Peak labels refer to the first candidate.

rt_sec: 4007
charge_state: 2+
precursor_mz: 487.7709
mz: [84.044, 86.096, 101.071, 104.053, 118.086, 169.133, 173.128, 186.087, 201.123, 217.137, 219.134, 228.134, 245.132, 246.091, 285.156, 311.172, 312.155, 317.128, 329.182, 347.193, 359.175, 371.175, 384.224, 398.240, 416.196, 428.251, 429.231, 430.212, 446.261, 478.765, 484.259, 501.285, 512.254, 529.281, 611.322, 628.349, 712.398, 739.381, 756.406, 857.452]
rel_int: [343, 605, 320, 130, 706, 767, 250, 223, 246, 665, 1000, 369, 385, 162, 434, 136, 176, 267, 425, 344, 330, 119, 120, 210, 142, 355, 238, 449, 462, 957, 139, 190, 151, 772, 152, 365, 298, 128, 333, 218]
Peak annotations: 84.044 is imm. Q-NH3 | 86.096 is imm. L/I | 101.071 is imm. Q | 104.053 is imm. M | 118.086 is y1 | 186.087 is int NA | 201.123 is y2-H2O | 217.137 is a2 | 219.134 is y2 | 228.134 is int VQ | 245.132 is b2 | 246.091 is int MN | 285.156 is int NAV | 317.128 is int MNA | 329.182 is y3-H2O | 347.193 is y3 | 359.175 is b3 | 384.224 is int NAVV | 398.240 is int AVVQ | 416.196 is int MNAV | 428.251 is y4-H2O | 429.231 is y4-NH3 | 430.212 is b4 | 446.261 is y4 | 478.765 is p-H2O^2+ | 501.285 is a5 | 512.254 is b5-NH3 | 529.281 is b5 | 611.322 is b6-NH3 | 628.349 is b6 | 712.398 is y7-H2O | 739.381 is b7-NH3 | 756.406 is b7 | 857.452 is b8
Shortlist: {"LMNAVVQTV": "almost certain, 99%"}
Monoisotopic mass: 973.5267 Da
Mass error: +0.6 ppm
Backbone bonds with an ion: 7 of 8
Order not fixed by the main ion series: L1-M2

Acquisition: Sample species: Homo sapiens. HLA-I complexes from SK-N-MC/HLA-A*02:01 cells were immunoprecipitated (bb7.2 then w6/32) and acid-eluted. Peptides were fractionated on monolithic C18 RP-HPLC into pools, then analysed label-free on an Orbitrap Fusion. Measurement was carried out with no protease digestion. Acquired on Orbitrap Fusion with HCD.